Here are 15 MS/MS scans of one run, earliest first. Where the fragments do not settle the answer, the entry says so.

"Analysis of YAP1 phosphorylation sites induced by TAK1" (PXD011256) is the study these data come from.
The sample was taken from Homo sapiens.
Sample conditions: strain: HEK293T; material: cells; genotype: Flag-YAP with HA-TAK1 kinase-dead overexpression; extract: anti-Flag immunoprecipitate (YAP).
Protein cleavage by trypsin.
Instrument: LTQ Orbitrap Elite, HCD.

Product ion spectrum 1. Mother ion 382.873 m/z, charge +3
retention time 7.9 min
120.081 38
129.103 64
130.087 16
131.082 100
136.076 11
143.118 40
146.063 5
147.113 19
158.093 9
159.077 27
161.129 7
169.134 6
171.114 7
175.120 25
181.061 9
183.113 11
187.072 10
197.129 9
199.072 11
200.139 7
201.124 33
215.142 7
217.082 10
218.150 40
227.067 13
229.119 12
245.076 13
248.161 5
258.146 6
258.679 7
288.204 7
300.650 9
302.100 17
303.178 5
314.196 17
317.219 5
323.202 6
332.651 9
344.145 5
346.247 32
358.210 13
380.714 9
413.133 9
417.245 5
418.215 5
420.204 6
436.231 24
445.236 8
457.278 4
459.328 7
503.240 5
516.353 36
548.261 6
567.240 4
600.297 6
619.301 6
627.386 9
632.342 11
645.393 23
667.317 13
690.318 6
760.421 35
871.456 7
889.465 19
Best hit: SAVEDEGLKGK[Methyl] [0.30]
Precursor neutral mass: 1145.597 Da
Peak identities: a(2) at 131.082, y(1)-H2O at 143.118, b(2) at 159.077, y(1) at 161.129, internal AV at 171.114, internal EG at 187.072, y(2)-H2O at 200.139, y(2)-NH3 at 201.124, internal ED-CO at 217.082, y(2) at 218.150, internal ED-H2O at 227.067, internal VE at 229.119, internal ED at 245.076, b(3) at 258.146, y(5)++ at 258.679, internal DEG at 302.100, y(6)-H2O++ at 314.196, y(6)++ at 323.202, internal VED at 344.145, y(3) at 346.247, y(7)++ at 380.714, y(8)-H2O++ at 436.231, y(8)++ at 445.236, y(4) at 459.328, y(5) at 516.353, y(6)-H2O at 627.386, y(6) at 645.393, y(7) at 760.421, y(8)-H2O at 871.456, y(8) at 889.465

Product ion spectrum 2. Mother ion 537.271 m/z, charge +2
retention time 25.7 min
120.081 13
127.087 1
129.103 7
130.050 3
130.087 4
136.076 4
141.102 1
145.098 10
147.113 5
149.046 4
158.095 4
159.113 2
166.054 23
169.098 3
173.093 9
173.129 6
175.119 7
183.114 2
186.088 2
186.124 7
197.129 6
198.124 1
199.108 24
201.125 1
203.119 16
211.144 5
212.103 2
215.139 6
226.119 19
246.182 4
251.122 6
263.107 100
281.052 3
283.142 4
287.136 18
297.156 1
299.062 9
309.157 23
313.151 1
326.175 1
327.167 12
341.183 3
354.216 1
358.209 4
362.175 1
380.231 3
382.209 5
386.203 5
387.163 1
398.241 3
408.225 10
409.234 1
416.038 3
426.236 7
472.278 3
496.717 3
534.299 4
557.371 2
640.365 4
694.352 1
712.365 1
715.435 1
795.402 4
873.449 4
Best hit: TANVPQTVPM[Oxidation] [0.99]
Chemical formula: C45H76N12O16S; Bond coverage: 6 of 9; From protein: Transcriptional coactivator YAP1 (YAP1, P46937); Precursor neutral mass: 1072.527 Da; Peptide ends: one end was not made by the enzyme
Peak identities: a(2) at 145.098, y(1) at 166.054, b(2) at 173.093, y(2)-CH4SO at 199.108, y(2) at 263.107, b(3) at 287.136, internal PQT-H2O at 309.157, internal PQT at 327.167, a(4) at 358.209, y(3) at 362.175, internal ANVP at 382.209, b(4) at 386.203, internal VPQT at 426.236, b(7)-H2O at 694.352, b(7) at 712.365

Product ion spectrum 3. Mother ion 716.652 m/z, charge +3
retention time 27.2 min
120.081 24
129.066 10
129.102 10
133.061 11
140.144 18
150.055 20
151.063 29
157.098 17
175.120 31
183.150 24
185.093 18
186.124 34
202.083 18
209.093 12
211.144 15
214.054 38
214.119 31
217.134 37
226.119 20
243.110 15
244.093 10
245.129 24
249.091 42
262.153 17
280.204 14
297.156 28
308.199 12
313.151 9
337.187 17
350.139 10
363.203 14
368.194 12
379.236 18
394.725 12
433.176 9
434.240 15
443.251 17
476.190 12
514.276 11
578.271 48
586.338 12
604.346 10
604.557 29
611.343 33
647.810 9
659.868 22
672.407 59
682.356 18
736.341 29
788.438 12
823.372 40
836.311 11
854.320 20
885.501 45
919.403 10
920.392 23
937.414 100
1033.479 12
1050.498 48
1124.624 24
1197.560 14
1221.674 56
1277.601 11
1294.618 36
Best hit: TM[Oxidation]TTNSSDPFLNSGTYH[Oxidation]SR [0.75]
Precursor neutral mass: 2146.934 Da
Peak identities: imm. F at 120.081, y(1) at 175.120, b(2)-CH4SO at 185.093, y(2)-NH3 at 245.129, b(2) at 249.091, y(2) at 262.153, b(3) at 350.139, b(4)-H2O at 433.176, y(4) at 578.271, y(11)++ at 647.810, y(6) at 736.341, y(7) at 823.372, b(8)-H2O at 836.311, b(8) at 854.320, y(8)-H2O at 919.403, y(8)-NH3 at 920.392, y(8) at 937.414, y(9)-NH3 at 1033.479, y(9) at 1050.498, y(10) at 1197.560, y(11)-NH3 at 1277.601, y(11) at 1294.618

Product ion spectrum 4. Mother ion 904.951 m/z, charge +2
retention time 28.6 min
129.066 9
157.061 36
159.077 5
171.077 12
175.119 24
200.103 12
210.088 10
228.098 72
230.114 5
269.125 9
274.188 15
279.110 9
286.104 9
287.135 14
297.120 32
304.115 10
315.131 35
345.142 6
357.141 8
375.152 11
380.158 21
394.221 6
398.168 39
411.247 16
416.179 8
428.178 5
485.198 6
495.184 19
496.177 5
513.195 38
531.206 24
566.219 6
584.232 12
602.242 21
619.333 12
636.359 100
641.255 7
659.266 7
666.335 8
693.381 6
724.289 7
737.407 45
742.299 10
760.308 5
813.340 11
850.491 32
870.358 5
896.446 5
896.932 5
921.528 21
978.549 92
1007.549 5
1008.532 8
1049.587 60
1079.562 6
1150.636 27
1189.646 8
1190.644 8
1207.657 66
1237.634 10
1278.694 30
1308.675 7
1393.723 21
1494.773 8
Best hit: [Formyl]-QASTDAGTAGALTPQHVR [0.90]
Chemical formula: C74H121N25O28; Bond coverage: 16 of 17; From protein: Transcriptional coactivator YAP1 (YAP1, P46937); Precursor neutral mass: 1807.887 Da
Peak identities: a(1) at 129.066, b(1) at 157.061, internal AS at 159.077, y(1) at 175.119, a(2) at 200.103, b(2)-H2O at 210.088, b(2) at 228.098, internal AGT at 230.114, y(2) at 274.188, internal STD-H2O at 286.104, a(3) at 287.135, b(3)-H2O at 297.120, internal STD at 304.115, b(3) at 315.131, internal TDAG at 345.142, internal ASTD at 375.152, y(3)-NH3 at 394.221, b(4)-H2O at 398.168, y(3) at 411.247, b(4) at 416.179, b(5)-H2O at 513.195, b(5) at 531.206, b(6)-H2O at 584.232, b(6) at 602.242, y(5)-NH3 at 619.333, y(5) at 636.359, b(7)-H2O at 641.255, b(7) at 659.266, y(6) at 737.407, b(8)-H2O at 742.299, b(8) at 760.308, b(9)-H2O at 813.340, y(7) at 850.491, b(10)-H2O at 870.358, y(8) at 921.528, y(9) at 978.549, y(10) at 1049.587, y(11) at 1150.636, y(12)-H2O at 1189.646, y(12)-H2O isotope at 1190.644, y(12) at 1207.657, y(13) at 1278.694, y(14) at 1393.723, y(15) at 1494.773

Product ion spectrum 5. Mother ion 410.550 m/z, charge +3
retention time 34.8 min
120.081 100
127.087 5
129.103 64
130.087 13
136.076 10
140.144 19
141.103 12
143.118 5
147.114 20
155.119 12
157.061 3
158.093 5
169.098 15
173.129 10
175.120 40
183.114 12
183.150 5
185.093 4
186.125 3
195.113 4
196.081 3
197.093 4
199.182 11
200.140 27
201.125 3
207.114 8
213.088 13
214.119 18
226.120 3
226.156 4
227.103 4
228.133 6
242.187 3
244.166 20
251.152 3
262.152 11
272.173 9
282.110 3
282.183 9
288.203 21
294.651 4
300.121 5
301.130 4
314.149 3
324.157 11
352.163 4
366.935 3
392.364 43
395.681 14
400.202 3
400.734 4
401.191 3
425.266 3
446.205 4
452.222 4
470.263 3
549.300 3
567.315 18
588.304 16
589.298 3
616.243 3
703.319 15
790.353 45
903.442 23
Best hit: VNILSDM[Dioxidation]HLR [0.90]
Chemical formula: C51H88N16O17S; Bond coverage: 8 of 9; From protein: RNA-binding protein FXR1 (FXR1, P51114); Precursor neutral mass: 1228.628 Da
Peak identities: y(1)-NH3 at 158.093, y(1) at 175.120, a(2) at 186.125, b(2)-NH3 at 197.093, b(2) at 214.119, y(2) at 288.203, y(4)++ at 294.651, y(5)++ at 352.163, y(6)++ at 395.681, y(3) at 425.266, y(7)++ at 452.222, y(4) at 588.304, y(5) at 703.319, y(6) at 790.353, y(7) at 903.442

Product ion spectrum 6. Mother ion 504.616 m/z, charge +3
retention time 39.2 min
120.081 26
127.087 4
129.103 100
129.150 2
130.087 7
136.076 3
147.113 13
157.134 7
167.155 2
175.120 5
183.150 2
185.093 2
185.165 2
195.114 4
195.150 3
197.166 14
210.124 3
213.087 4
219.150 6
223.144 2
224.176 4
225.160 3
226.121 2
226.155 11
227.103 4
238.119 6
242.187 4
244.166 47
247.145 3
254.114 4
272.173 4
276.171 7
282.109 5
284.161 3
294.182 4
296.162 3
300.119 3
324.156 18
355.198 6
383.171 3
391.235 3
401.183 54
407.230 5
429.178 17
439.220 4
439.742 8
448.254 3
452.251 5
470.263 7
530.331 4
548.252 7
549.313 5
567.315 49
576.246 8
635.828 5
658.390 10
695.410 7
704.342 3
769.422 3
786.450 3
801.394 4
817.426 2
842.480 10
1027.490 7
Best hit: KLPD[Dehydrated]SFFKPPEPK [0.50]; or KLPDS[Dehydrated]FFKPPEPK [0.35]
These differ only in where the modification sits.
From protein: Transcriptional coactivator YAP1 (YAP1, P46937); Precursor neutral mass: 1510.826 Da
Peak identities for the leading candidate: imm. F at 120.081, y(1)-H2O at 129.103, y(1)-NH3 at 130.087, y(1) at 147.113, b(2)-H2O at 224.176, b(2)-NH3 at 225.160, y(2)-H2O at 226.155, b(2) at 242.187, y(2) at 244.166, internal PD[Dehydrated]S at 282.109, y(5)++ at 284.161, internal PPE at 324.156, y(3)-H2O at 355.198, internal PD[Dehydrated]SF at 429.178, y(4)-H2O at 452.251, y(4) at 470.263, y(5) at 567.315, internal PD[Dehydrated]SFF at 576.246, y(11)++ at 635.828, y(6) at 695.410, internal PD[Dehydrated]SFFK at 704.342, b(7) at 817.426, y(7) at 842.480

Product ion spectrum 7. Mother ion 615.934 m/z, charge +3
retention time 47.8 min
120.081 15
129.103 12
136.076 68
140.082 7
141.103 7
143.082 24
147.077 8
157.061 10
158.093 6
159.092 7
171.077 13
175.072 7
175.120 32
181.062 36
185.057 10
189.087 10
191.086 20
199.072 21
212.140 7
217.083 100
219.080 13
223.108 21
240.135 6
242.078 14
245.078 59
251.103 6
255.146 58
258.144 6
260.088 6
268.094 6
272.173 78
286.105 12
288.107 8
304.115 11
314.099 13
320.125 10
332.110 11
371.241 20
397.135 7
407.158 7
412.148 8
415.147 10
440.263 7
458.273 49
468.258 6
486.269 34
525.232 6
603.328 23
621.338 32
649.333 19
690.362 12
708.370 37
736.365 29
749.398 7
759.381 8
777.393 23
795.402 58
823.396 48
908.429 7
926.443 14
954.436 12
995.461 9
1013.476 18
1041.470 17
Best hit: DESTDS[Formyl]GLSMSSYSVPR [0.60]; or DESTDSGLS[Formyl]MSSYSVPR [0.20]
These differ only in where the modification sits.
Precursor neutral mass: 1844.780 Da
Peak identities for the leading candidate: imm. Y at 136.076, internal SS-CO at 147.077, internal SS-H2O at 157.061, y(1)-NH3 at 158.093, internal ST-H2O at 171.077, internal SS at 175.072, y(1) at 175.120, internal ST at 189.087, internal SM-CO at 191.086, a(2) at 217.083, internal SM at 219.080, internal SY-CO at 223.108, internal GLS-H2O at 240.135, b(2) at 245.078, internal SY at 251.103, y(2)-NH3 at 255.146, internal GLS at 258.144, y(2) at 272.173, a(3) at 304.115, b(3)-H2O at 314.099, b(3) at 332.110, y(3) at 371.241, b(4)-H2O at 415.147, y(4)-H2O at 440.263, y(4) at 458.273, y(5)-H2O at 603.328, y(5) at 621.338, y(6)-H2O at 690.362, y(6) at 708.370, y(7)-H2O at 777.393, y(7) at 795.402, y(8)-H2O at 908.429, y(8) at 926.443, y(9)-H2O at 995.461, y(9) at 1013.476

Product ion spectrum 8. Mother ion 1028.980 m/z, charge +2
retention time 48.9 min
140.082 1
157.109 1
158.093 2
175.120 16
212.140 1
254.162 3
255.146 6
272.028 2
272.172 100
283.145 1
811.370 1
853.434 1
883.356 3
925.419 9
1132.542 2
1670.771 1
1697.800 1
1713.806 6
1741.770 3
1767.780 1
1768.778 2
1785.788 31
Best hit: YFLNHIDQTTTWQDPR with a sodium ion in place of a proton (+21.982 Da) (unlocalised) [0.40]
Precursor neutral mass: 2055.945 Da
Peak identities: y(1)-H2O at 157.109, y(1)-NH3 at 158.093, y(1) at 175.120, y(2)-H2O at 254.162, y(2)-NH3 at 255.146, y(2) at 272.172, a(2) at 283.145, b(7) at 925.419, y(9) at 1132.542, b(13) at 1670.771, b(14)-H2O at 1767.780, b(14)-NH3 at 1768.778, b(14) at 1785.788

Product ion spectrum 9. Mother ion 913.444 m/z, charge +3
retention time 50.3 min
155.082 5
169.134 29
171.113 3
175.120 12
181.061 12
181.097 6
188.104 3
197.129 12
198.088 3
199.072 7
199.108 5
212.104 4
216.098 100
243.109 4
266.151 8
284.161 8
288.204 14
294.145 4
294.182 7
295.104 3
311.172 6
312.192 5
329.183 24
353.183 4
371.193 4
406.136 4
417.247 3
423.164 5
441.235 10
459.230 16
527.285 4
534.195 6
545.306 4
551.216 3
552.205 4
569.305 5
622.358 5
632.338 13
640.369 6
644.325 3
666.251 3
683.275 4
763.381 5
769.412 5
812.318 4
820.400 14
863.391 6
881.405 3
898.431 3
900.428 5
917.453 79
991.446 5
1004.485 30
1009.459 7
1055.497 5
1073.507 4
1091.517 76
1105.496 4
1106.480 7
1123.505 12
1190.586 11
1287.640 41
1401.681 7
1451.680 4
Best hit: SQLPTLEQD[Dehydrated]GGTQNPVSSPGMSQELR [0.45]; or SQLPTLEQDGGT[Dehydrated]QNPVSSPGMSQELR [0.40]
These differ only in where the modification sits.
From protein: Transcriptional coactivator YAP1 (YAP1, P46937); Precursor neutral mass: 2737.310 Da
Peak identities for the leading candidate: internal PG at 155.082, internal PV-CO at 169.134, internal PT-CO at 171.113, y(1) at 175.120, internal PT-H2O at 181.097, a(2) at 188.104, internal PV at 197.129, b(2)-H2O at 198.088, b(2)-NH3 at 199.072, internal PT at 199.108, internal NP at 212.104, b(2) at 216.098, internal QN at 243.109, internal PVS-H2O at 266.151, internal PVS at 284.161, y(2) at 288.204, internal LPT-H2O at 294.182, b(3)-H2O at 311.172, internal LPT at 312.192, b(3) at 329.183, internal LEQ-H2O at 353.183, internal LEQ at 371.193, y(3) at 417.247, internal PTLE at 441.235, y(8)++ at 459.230, b(5) at 527.285, y(4) at 545.306, b(6)-H2O at 622.358, y(5) at 632.338, b(6) at 640.369, y(12)++ at 644.325, y(6) at 763.381, b(7) at 769.412, y(7) at 820.400, y(8)-NH3 at 900.428, y(8) at 917.453, y(9) at 1004.485, y(10)-H2O at 1073.507, y(10) at 1091.517, y(11) at 1190.586, y(12) at 1287.640, y(13) at 1401.681, b(14) at 1451.680

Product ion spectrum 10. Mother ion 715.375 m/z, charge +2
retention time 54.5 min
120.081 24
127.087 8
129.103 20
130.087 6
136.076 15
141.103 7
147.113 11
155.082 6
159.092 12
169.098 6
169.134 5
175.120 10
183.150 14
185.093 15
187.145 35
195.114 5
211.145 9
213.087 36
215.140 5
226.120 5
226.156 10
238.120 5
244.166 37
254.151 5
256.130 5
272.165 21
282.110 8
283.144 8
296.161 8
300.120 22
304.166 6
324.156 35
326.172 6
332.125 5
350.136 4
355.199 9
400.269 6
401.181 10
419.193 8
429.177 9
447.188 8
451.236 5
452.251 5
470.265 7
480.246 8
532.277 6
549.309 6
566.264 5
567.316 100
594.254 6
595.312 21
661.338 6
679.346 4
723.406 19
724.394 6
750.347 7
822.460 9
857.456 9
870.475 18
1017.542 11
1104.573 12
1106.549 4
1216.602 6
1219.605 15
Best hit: LPDSFFK[Formyl]PPEPK [0.90]
Chemical formula: C69H100N14O19; Bond coverage: 9 of 11; From protein: Transcriptional coactivator YAP1 (YAP1, P46937); Precursor neutral mass: 1428.735 Da
Peak identities: imm. F at 120.081, y(1)-H2O at 129.103, y(1)-NH3 at 130.087, y(1) at 147.113, a(2) at 183.150, b(2) at 211.145, y(2)-H2O at 226.156, y(2) at 244.166, internal PDS-H2O at 282.110, internal PDS at 300.120, internal PPE at 324.156, b(3) at 326.172, internal DSF-H2O at 332.125, internal DSF at 350.136, y(3)-H2O at 355.199, internal PDSF at 447.188, internal FFK[Formyl] at 451.236, y(4)-H2O at 452.251, y(4) at 470.265, internal K[Formyl]PPE at 480.246, y(5)-H2O at 549.309, y(5) at 567.316, internal PDSFF at 594.254, y(6) at 723.406, internal PDSFFK[Formyl] at 750.347, y(7) at 870.475, y(8) at 1017.542, y(9) at 1104.573, y(10) at 1219.605

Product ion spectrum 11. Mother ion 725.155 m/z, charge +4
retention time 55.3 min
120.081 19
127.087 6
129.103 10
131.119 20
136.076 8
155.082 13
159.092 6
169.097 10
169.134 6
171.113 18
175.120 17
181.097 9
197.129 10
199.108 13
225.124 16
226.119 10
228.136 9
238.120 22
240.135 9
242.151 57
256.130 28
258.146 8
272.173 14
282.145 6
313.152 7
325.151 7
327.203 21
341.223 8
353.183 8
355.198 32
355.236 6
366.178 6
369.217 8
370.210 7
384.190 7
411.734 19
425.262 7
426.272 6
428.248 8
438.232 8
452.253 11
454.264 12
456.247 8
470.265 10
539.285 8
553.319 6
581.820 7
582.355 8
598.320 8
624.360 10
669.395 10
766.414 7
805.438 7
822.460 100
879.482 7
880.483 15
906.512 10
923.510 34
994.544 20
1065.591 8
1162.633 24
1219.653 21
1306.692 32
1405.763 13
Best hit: LQLGAVSPGTLTPTGVVSGPAATPTAQHLR [0.99]
Chemical formula: C127H213N37O40; Bond coverage: 17 of 29; From protein: Transcriptional coactivator YAP1 (YAP1, P46937); Precursor neutral mass: 2896.591 Da; Peptide ends: one end was not made by the enzyme
Peak identities: internal PG-CO at 127.087, internal PG at 155.082, internal PA at 169.097, internal LG at 171.113, y(1) at 175.120, internal TP-H2O at 181.097, internal TP at 199.108, b(2)-NH3 at 225.124, internal GPA at 226.119, internal GAV at 228.136, internal PGT-H2O at 238.120, internal PAA at 240.135, b(2) at 242.151, internal PGT at 256.130, internal AVS at 258.146, internal SGPA at 313.152, internal AVSP at 355.198, b(3) at 355.236, internal PGTL at 369.217, internal QLGA at 370.210, y(7)++ at 411.734, y(3) at 425.262, internal PTGVV at 454.264, internal PGTLT at 470.265, internal PAATPT at 539.285, y(4) at 553.319, y(11)++ at 581.820, b(6) at 582.355, y(5) at 624.360, b(7) at 669.395, y(7)-NH3 at 805.438, y(7) at 822.460, y(18)++ at 880.483, b(10)-H2O at 906.512, y(8) at 923.510, y(9) at 994.544, y(10) at 1065.591, y(11) at 1162.633, y(12) at 1219.653, y(13) at 1306.692, y(14) at 1405.763

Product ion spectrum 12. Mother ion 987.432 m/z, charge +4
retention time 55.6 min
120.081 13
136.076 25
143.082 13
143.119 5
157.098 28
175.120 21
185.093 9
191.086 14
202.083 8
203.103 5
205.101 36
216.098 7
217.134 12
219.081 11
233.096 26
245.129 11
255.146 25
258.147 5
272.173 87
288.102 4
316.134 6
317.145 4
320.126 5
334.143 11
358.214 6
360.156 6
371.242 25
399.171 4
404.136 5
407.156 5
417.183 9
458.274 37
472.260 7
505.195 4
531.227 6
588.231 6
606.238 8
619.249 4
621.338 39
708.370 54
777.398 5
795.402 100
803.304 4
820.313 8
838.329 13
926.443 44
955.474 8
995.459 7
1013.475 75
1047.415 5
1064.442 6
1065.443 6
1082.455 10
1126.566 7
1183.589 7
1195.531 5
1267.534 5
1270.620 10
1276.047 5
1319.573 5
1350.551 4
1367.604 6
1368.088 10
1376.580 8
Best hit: TMTTNSSDP[Oxidation]FLNSGTYH[Oxidation]SRDESTDSGLSMSSYSVPR [0.40]
Precursor neutral mass: 3945.699 Da
Peak identities: imm. F at 120.081, imm. Y at 136.076, y(1) at 175.120, internal TT-H2O at 185.093, internal SM-CO at 191.086, internal NS at 202.083, internal TT at 203.103, a(2) at 205.101, internal TN at 216.098, internal SM at 219.081, b(2) at 233.096, y(2)-NH3 at 255.146, internal SGL at 258.147, y(2) at 272.173, b(3)-H2O at 316.134, internal TTN at 317.145, b(3) at 334.143, y(3) at 371.242, b(4)-H2O at 417.183, y(4) at 458.274, b(5)-H2O at 531.227, y(5) at 621.338, y(6) at 708.370, y(7)-H2O at 777.398, y(7) at 795.402, b(8)-H2O at 820.313, b(8) at 838.329, y(8) at 926.443, y(9)-H2O at 995.459, y(9) at 1013.475, y(10) at 1126.566, y(11) at 1183.589, y(12) at 1270.620

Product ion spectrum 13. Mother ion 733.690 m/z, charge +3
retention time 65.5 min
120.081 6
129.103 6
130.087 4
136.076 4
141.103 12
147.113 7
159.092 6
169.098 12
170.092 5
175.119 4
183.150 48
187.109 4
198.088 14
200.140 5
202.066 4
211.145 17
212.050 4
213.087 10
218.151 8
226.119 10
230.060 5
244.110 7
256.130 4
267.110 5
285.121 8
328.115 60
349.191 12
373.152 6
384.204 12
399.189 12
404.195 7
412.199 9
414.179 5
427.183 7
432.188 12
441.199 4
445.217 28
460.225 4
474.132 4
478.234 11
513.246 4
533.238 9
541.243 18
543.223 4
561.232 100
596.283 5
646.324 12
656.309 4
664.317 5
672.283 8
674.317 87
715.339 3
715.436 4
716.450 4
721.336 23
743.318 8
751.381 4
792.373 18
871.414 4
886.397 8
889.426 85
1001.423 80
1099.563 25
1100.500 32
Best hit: QSS[Dehydrated]FEIPDDVPLPAGWEMAK [0.45]; or QS[Dehydrated]SFEIPDDVPLPAGWEMAK [0.40]
These differ only in where the modification sits.
From protein: Transcriptional coactivator YAP1 (YAP1, P46937); Precursor neutral mass: 2198.048 Da
Peak identities for the leading candidate: imm. F at 120.081, y(1)-H2O at 129.103, y(1)-NH3 at 130.087, internal PA-CO at 141.103, y(1) at 147.113, imm. W at 159.092, internal PA at 169.098, internal IP-CO at 183.150, b(2)-H2O at 198.088, y(2)-H2O at 200.140, internal IP at 211.145, internal PD at 213.087, y(2) at 218.151, internal PAG at 226.119, internal GW at 244.110, b(3)-H2O at 267.110, b(3) at 285.121, internal PDD at 328.115, y(3) at 349.191, internal GWE at 373.152, a(4) at 404.195, internal PAGW at 412.199, b(4)-H2O at 414.179, internal PDDV at 427.183, b(4) at 432.188, internal IPDD at 441.199, y(8)++ at 445.217, y(4)-H2O at 460.225, y(4) at 478.234, a(5) at 533.238, internal PAGWE at 541.243, b(5)-H2O at 543.223, b(5) at 561.232, a(6) at 646.324, b(6)-H2O at 656.309, y(5) at 664.317, internal PAGWEM at 672.283, b(6) at 674.317, y(6) at 721.336, y(7) at 792.373, y(8)-H2O at 871.414, b(8) at 886.397, y(8) at 889.426, b(9) at 1001.423, y(10) at 1099.563, b(10) at 1100.500

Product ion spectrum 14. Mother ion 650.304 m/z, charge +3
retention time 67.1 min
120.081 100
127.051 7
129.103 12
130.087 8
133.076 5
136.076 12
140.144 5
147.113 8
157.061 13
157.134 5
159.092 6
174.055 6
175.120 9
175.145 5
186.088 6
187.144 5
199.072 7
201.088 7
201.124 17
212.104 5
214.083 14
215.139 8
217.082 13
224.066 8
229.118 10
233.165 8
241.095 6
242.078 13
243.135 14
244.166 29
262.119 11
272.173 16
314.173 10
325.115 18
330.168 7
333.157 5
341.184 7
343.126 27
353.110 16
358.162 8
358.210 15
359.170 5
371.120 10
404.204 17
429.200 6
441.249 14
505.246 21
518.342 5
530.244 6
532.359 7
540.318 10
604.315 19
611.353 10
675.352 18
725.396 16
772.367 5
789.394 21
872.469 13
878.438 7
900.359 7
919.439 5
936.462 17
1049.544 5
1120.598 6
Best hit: GD[Dehydrated]SETDLEALFNAVM[Oxidation]NPK [0.45]; or GDS[Dehydrated]ETDLEALFNAVM[Oxidation]NPK [0.35]
These differ only in where the modification sits.
Precursor neutral mass: 1947.890 Da
Peak identities for the leading candidate: imm. F at 120.081, a(2) at 127.051, y(1)-H2O at 129.103, y(1)-NH3 at 130.087, y(1) at 147.113, internal NA at 186.088, internal SE-H2O at 199.072, internal EA at 201.088, internal DL-CO at 201.124, internal NP at 212.104, a(3) at 214.083, internal LE-CO at 215.139, internal SE at 217.082, b(3)-H2O at 224.066, internal DL at 229.118, b(3) at 242.078, internal LE at 243.135, y(2) at 244.166, internal FN at 262.119, internal LEA at 314.173, internal TDL at 330.168, internal FNA at 333.157, y(3)-NH3 at 341.184, a(4) at 343.126, b(4)-H2O at 353.110, internal DLE at 358.162, y(3) at 358.210, b(4) at 371.120, internal DLEA at 429.200, y(4)-CH4SO at 441.249, y(4) at 505.246, y(5)-CH4SO at 540.318, y(5) at 604.315, y(6)-CH4SO at 611.353, y(6) at 675.352, y(7)-CH4SO at 725.396, y(7)-NH3 at 772.367, y(7) at 789.394, y(8)-CH4SO at 872.469, b(9) at 900.359, y(8)-NH3 at 919.439, y(8) at 936.462, y(9) at 1049.544

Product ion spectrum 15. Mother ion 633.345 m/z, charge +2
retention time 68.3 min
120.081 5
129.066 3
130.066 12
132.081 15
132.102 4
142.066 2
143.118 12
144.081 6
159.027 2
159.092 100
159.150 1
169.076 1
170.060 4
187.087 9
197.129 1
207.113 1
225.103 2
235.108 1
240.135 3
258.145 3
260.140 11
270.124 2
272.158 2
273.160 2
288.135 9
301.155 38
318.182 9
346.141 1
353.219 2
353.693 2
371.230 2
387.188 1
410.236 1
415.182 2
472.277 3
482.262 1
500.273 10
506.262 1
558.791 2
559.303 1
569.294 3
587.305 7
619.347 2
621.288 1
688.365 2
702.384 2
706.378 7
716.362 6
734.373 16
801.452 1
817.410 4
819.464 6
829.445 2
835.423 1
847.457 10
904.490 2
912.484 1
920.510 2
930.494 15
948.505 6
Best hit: LD[Methyl]KESFLTWL [0.50]; or LDK[Methyl]ESFLTWL [0.40]
These differ only in where the modification sits.
From protein: Transcriptional coactivator YAP1 (YAP1, P46937); Precursor neutral mass: 1264.675 Da
Peak identities for the leading candidate: imm. F at 120.081, y(1) at 132.102, imm. W at 159.092, internal SF-CO at 207.113, internal SF at 235.108, internal D[Methyl]K at 258.145, internal TW-CO at 260.140, internal TW-H2O at 270.124, internal TW at 288.135, y(2) at 318.182, b(3)-H2O at 353.219, b(3) at 371.230, internal D[Methyl]KE at 387.188, a(4) at 472.277, b(4)-H2O at 482.262, b(4) at 500.273, b(9)-H2O++ at 558.791, b(5)-H2O at 569.294, b(5) at 587.305, a(6) at 706.378, b(6)-H2O at 716.362, b(6) at 734.373, a(7) at 819.464, b(7)-H2O at 829.445, b(7) at 847.457, a(8) at 920.510, b(8)-H2O at 930.494, b(8) at 948.505